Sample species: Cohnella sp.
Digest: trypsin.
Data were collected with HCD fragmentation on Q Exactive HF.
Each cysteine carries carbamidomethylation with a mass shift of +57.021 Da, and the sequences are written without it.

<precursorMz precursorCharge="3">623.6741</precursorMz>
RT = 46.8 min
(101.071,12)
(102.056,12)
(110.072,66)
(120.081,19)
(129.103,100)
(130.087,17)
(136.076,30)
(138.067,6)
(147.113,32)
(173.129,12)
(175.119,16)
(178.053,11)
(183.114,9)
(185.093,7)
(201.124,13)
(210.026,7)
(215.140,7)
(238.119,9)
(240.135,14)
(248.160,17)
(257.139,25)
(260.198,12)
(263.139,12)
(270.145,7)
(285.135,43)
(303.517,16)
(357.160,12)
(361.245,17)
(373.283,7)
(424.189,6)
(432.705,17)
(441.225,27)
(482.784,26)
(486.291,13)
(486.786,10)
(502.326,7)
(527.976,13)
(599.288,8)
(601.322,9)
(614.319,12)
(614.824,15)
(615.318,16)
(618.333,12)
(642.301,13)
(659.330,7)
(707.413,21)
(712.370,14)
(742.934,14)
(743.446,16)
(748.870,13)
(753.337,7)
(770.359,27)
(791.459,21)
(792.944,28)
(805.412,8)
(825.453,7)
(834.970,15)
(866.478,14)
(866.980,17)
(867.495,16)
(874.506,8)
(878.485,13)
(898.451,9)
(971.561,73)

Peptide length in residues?
The peptide has 16 residues.

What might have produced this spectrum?
* HFGVSNQKPMQIELLK: very strong, 99%

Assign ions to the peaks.
129.103 y1-H2O; 971.561 y8; 110.072 immonium H; 285.135 b2; 147.113 y1; 792.944 y14^2; 770.359 b7; 441.225 b4; 257.139 a2; 120.081 immonium F; 866.980 y15^2 M+1; 130.087 y1-NH3; 866.478 y15^2; 712.370 int. PMQIEL; 642.301 b6; 748.870 b13^2; 357.160 int. PMQ; 102.056 immonium E; 260.198 y2; 101.071 immonium Q; 898.451 b8; 599.288 int. PMQIE; 805.412 b14^2; 874.506 y7; 373.283 y3; 753.337 b7-NH3; 502.326 y4

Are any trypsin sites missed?
Zero missed sites.